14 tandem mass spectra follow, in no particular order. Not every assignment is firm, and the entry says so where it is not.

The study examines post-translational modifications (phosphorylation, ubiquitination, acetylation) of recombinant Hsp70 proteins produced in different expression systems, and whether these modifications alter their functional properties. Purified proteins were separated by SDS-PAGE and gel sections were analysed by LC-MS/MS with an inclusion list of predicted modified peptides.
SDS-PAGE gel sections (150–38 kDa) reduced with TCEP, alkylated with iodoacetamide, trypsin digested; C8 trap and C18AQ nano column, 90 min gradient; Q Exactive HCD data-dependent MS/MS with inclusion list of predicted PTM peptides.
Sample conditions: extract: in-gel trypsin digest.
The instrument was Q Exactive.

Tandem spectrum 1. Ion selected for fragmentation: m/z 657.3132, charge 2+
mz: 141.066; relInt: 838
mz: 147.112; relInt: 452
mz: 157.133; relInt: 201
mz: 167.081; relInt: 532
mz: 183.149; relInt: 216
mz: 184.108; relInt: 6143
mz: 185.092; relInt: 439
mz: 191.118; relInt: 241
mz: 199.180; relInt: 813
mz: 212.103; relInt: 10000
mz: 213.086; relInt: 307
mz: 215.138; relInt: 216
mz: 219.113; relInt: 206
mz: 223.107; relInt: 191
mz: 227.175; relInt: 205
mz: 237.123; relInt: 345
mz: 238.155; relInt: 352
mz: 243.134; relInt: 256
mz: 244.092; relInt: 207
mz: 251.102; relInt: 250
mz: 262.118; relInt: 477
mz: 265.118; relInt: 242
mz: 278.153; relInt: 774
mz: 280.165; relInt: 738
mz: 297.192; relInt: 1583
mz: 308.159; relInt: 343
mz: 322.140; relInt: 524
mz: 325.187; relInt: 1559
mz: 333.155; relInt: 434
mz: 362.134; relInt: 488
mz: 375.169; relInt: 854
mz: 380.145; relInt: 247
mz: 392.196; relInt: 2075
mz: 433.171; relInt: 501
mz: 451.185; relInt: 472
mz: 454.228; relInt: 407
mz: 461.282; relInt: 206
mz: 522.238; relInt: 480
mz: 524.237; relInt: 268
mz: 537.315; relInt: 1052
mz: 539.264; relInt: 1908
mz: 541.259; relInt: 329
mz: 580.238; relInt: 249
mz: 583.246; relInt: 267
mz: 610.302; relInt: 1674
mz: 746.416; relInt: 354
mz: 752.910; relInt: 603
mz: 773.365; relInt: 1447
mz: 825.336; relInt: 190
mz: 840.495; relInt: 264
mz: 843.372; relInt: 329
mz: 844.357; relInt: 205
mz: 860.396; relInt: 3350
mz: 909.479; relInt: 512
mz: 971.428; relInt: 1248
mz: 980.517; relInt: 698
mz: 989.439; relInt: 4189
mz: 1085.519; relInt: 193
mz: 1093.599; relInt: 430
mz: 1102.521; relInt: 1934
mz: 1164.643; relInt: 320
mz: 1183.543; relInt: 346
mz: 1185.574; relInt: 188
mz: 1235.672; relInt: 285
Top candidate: unidentified
Measured neutral mass: 1312.612 Da

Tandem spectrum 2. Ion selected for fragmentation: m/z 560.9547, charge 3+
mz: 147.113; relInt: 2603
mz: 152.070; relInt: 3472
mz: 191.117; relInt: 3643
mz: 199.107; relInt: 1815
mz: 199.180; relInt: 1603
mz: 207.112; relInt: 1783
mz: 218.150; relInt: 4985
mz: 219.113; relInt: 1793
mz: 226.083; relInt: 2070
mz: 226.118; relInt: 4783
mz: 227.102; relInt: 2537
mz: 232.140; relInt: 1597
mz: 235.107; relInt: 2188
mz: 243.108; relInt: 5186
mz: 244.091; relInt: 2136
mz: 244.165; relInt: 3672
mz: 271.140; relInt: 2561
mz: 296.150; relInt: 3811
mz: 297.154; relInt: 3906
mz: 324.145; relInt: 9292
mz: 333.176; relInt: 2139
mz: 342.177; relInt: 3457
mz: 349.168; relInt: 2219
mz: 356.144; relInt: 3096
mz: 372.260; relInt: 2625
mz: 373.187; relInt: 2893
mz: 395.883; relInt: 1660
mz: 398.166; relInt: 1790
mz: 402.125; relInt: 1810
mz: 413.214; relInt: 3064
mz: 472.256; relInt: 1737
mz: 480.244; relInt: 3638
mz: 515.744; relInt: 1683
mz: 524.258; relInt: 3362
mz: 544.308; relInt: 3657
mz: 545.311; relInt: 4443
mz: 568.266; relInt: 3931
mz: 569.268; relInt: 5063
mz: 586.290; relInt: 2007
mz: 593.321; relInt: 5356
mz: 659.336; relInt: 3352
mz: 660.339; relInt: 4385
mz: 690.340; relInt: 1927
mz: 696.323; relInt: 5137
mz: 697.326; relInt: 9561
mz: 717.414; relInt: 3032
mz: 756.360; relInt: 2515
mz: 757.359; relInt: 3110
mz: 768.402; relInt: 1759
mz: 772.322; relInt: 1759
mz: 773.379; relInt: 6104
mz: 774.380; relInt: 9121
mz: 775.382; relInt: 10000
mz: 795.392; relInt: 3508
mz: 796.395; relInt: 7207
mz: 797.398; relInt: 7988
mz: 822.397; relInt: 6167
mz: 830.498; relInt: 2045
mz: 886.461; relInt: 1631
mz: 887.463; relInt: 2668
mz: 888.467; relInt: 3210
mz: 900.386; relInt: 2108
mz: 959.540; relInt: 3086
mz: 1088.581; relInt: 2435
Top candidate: none found
Measured neutral mass: 1679.842 Da

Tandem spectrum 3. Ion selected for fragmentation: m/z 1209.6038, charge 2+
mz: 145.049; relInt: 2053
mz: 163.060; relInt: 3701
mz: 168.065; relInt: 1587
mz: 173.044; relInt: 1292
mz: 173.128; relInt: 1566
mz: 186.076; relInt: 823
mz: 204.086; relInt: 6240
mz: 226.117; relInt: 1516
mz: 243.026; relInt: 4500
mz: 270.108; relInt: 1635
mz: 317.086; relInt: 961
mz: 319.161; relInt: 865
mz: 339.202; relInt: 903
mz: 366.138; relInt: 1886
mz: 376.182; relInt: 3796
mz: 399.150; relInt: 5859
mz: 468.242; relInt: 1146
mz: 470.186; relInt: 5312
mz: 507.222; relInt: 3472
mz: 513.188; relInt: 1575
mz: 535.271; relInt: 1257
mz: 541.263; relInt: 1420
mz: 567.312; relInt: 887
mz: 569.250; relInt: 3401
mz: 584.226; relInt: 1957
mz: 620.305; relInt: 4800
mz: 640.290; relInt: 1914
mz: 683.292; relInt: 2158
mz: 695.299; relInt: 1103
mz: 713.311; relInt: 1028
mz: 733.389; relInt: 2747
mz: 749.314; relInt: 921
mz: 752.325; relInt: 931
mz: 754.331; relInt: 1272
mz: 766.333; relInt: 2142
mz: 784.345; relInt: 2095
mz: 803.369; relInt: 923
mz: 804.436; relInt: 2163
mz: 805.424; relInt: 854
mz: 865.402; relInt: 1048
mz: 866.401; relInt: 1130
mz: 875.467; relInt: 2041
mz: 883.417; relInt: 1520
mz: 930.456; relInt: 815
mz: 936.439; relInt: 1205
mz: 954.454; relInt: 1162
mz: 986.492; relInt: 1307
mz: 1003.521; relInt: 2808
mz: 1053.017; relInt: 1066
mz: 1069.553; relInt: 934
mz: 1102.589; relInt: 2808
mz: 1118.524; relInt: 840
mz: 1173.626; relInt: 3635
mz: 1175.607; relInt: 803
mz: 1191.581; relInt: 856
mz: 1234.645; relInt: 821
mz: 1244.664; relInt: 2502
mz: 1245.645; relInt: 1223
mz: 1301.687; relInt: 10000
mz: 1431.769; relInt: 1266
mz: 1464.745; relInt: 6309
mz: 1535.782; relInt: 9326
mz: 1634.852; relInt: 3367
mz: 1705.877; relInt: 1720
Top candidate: not identified
Measured neutral mass: 2417.193 Da

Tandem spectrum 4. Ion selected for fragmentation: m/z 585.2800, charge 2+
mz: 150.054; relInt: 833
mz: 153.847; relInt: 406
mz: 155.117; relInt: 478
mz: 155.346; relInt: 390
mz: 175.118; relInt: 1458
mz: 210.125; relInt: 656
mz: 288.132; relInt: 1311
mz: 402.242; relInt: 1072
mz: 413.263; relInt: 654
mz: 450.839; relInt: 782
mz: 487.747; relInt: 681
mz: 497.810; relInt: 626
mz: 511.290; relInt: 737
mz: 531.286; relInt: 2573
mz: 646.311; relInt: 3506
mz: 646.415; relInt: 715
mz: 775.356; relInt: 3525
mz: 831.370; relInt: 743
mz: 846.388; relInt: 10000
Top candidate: no peptide assigned
Measured neutral mass: 1168.545 Da

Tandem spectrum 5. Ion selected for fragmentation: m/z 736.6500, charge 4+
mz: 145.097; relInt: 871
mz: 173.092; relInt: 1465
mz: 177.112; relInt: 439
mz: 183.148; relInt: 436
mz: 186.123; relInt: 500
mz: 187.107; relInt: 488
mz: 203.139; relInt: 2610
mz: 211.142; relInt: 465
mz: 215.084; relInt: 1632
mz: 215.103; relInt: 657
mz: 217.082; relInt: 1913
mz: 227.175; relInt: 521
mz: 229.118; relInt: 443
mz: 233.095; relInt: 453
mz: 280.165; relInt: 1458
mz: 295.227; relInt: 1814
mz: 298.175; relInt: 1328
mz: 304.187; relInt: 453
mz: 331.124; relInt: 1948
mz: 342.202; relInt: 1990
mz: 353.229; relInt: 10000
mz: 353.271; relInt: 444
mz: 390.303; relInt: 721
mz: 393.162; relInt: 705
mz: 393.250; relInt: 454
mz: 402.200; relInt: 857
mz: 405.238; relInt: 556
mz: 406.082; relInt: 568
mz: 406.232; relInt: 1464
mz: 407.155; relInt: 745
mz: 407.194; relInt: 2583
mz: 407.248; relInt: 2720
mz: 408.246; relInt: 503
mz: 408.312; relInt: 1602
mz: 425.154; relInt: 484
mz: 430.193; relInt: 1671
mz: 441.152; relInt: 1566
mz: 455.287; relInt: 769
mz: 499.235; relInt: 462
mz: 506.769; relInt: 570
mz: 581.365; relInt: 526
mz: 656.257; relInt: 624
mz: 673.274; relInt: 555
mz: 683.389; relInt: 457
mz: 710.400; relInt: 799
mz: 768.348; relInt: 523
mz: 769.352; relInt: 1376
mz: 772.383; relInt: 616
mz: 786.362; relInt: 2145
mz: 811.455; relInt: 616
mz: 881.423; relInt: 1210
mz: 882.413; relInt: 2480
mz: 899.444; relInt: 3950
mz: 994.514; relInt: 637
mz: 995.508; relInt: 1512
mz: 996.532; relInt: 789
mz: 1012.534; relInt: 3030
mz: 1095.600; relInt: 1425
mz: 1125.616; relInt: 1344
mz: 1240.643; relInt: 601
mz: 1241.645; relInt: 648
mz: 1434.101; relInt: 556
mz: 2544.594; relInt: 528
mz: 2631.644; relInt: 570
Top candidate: unidentified
Measured neutral mass: 2942.571 Da

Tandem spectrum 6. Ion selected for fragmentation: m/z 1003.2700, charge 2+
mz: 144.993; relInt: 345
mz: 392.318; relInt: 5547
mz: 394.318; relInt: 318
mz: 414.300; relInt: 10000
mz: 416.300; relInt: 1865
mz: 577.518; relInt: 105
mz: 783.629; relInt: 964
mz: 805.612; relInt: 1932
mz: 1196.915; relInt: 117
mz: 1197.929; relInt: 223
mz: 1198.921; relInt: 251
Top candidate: no reliable match
Measured neutral mass: 2004.525 Da

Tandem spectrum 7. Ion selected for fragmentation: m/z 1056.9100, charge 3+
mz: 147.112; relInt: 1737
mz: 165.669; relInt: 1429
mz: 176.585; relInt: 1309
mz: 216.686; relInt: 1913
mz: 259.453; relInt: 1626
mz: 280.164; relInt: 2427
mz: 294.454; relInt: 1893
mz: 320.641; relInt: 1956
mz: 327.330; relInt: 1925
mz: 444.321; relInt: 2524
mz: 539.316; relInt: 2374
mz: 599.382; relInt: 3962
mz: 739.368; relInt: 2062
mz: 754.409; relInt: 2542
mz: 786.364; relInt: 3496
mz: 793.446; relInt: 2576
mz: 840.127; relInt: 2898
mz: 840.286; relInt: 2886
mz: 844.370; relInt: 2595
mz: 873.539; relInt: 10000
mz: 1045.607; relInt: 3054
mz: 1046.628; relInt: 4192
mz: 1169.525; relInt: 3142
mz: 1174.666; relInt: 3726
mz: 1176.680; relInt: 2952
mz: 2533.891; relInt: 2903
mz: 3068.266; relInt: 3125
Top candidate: not identified
Measured neutral mass: 3167.708 Da

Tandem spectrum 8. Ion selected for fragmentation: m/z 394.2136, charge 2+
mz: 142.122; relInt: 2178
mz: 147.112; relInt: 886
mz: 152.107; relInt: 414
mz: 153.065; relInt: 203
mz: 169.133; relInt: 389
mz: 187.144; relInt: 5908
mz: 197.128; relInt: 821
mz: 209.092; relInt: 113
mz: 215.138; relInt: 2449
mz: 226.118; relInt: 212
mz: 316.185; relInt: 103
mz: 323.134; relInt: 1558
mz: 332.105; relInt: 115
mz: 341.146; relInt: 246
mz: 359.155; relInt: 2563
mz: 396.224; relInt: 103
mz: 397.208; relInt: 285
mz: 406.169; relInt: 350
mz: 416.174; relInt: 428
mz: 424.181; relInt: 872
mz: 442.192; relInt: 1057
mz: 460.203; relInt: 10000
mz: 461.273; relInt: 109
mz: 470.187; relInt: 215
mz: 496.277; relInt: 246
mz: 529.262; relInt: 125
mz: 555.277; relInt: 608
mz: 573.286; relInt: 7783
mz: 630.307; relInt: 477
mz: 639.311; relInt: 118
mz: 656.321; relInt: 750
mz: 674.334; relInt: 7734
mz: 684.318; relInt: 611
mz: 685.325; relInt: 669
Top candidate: unknown
Measured neutral mass: 786.413 Da

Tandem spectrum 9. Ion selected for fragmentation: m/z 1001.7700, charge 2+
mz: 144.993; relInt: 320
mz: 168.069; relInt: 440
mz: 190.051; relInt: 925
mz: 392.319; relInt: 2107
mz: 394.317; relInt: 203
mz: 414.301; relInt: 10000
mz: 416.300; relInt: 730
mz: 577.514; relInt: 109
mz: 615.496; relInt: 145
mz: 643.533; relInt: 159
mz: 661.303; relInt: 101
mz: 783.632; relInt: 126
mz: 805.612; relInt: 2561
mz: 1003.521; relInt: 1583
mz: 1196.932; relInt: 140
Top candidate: no confident match
Measured neutral mass: 2001.525 Da

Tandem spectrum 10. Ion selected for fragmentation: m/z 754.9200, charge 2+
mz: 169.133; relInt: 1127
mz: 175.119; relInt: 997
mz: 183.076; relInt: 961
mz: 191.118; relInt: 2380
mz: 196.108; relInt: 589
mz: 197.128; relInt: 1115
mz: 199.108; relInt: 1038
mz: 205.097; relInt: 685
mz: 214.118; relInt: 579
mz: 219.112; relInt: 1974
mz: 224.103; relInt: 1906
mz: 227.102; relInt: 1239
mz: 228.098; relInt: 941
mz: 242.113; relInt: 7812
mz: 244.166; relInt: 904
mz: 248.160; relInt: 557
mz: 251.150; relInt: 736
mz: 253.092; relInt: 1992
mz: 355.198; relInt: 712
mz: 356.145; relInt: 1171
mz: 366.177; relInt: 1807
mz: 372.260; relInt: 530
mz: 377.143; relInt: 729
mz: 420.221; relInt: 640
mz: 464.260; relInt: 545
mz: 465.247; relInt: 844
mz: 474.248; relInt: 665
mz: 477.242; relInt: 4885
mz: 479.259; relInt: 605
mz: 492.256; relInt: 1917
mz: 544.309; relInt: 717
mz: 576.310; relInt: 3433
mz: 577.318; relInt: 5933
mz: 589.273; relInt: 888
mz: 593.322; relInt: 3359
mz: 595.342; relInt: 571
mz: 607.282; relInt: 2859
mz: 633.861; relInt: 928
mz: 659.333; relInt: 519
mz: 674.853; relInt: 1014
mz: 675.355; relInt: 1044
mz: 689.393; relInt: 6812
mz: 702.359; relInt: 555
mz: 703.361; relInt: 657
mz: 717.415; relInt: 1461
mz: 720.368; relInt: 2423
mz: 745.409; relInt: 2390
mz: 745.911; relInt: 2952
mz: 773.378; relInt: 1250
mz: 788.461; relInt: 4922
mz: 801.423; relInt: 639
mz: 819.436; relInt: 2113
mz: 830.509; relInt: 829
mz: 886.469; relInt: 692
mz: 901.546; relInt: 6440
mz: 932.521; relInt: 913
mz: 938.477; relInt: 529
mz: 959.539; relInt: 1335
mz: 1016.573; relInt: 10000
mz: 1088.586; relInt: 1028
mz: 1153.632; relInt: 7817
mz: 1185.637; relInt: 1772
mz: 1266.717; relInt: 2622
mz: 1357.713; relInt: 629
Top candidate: none found
Measured neutral mass: 1507.825 Da

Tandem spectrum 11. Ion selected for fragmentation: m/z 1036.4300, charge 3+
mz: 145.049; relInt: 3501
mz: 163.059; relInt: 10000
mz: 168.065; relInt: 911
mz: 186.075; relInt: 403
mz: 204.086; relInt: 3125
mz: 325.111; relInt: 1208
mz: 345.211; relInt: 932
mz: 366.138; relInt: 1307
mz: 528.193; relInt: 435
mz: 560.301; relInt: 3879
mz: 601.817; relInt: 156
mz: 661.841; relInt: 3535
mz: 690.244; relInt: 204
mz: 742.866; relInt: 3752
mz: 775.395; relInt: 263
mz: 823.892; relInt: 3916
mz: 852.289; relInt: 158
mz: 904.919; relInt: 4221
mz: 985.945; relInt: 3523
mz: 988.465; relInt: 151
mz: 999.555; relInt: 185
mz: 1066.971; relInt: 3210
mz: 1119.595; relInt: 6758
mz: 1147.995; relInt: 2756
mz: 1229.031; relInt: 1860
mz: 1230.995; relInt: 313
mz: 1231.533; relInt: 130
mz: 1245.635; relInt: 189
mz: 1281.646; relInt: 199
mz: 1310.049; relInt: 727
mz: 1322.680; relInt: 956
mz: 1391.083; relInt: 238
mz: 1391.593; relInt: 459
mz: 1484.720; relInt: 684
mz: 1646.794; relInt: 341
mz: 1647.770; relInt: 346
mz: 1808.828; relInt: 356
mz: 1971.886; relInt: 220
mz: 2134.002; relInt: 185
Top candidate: unidentified
Measured neutral mass: 3106.268 Da

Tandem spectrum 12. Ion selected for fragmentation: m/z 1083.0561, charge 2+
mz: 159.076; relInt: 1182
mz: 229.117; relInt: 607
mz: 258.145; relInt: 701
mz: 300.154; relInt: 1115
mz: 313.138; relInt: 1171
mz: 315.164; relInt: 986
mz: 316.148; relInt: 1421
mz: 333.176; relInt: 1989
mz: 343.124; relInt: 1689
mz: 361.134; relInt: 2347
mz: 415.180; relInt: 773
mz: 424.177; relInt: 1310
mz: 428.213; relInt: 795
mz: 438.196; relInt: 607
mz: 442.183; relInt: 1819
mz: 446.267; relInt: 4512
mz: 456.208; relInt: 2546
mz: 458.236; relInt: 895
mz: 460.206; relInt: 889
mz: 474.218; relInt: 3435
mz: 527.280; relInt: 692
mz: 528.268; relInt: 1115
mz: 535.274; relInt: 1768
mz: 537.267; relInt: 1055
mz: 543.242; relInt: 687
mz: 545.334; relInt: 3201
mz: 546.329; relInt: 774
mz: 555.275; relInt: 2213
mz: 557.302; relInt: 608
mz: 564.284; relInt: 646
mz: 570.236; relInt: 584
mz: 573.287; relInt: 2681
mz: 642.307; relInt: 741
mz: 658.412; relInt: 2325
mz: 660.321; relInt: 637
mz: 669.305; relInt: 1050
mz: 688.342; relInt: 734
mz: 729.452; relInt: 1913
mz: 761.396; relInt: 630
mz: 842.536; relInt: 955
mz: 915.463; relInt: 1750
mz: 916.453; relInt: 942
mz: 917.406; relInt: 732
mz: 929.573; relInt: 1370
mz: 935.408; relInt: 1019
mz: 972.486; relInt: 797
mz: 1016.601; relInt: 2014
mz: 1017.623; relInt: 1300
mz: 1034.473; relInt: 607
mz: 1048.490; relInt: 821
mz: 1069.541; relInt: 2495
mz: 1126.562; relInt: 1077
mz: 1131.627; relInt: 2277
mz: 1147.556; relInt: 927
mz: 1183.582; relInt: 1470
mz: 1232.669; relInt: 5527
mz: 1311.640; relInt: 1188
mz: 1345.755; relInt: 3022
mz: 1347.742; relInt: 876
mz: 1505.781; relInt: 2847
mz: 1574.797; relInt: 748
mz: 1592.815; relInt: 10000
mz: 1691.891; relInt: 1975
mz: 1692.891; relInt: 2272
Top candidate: none found
Measured neutral mass: 2164.098 Da

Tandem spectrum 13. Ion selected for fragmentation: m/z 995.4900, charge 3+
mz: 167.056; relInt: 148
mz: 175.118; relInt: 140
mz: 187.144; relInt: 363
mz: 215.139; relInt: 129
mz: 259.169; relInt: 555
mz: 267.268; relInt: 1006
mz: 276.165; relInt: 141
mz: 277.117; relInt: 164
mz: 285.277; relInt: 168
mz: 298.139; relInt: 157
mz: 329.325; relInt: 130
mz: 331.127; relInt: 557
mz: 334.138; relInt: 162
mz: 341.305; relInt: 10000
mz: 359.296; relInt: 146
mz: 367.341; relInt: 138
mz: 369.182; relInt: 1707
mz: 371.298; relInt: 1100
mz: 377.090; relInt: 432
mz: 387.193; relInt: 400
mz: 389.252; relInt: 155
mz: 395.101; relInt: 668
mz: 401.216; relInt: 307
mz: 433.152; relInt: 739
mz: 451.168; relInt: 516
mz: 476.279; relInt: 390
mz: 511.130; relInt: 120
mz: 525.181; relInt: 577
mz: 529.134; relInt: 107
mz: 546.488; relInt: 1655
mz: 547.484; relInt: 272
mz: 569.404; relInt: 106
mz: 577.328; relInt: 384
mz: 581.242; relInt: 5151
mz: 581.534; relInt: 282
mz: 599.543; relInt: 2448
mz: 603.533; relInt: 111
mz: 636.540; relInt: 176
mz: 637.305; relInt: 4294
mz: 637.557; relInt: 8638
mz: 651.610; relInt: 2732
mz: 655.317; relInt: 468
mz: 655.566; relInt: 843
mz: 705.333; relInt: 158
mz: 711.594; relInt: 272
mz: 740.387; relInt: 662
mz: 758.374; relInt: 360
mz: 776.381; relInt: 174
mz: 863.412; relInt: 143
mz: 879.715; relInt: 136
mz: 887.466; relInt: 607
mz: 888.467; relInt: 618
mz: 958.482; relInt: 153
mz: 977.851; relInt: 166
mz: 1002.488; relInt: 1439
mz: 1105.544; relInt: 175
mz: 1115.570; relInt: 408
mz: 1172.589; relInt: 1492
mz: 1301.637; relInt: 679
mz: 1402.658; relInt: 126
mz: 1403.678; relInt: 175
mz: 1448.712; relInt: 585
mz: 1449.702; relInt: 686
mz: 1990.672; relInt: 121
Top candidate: not identified
Measured neutral mass: 2983.448 Da

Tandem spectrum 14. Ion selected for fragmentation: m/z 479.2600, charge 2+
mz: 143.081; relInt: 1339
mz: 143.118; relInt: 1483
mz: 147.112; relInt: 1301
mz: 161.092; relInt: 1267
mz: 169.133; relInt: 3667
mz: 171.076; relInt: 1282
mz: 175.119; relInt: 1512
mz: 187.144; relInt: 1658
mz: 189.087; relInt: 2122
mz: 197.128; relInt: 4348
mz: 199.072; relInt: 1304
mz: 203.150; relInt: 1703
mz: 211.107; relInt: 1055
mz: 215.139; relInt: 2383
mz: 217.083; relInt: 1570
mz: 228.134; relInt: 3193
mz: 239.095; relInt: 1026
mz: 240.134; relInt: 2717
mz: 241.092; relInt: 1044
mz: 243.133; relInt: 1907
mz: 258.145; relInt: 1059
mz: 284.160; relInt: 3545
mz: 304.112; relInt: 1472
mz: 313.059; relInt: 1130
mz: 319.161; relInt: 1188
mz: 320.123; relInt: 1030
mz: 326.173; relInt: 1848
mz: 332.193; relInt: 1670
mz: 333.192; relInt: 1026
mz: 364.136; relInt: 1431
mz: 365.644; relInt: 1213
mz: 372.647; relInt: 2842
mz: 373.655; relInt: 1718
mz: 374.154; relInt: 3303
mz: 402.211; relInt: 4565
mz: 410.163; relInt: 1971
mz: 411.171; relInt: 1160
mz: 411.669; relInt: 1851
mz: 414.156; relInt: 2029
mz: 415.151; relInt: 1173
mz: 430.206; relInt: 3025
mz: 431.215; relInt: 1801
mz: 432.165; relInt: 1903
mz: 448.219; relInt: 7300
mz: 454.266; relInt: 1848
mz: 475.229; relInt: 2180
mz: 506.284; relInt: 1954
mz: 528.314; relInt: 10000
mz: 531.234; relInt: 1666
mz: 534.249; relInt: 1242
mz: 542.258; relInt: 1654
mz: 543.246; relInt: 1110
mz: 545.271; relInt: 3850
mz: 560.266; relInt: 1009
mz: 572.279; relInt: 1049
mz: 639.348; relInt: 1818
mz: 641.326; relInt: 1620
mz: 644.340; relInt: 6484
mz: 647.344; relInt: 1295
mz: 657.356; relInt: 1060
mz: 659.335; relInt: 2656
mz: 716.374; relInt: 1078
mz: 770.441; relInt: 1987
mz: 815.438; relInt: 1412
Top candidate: no reliable match
Measured neutral mass: 956.505 Da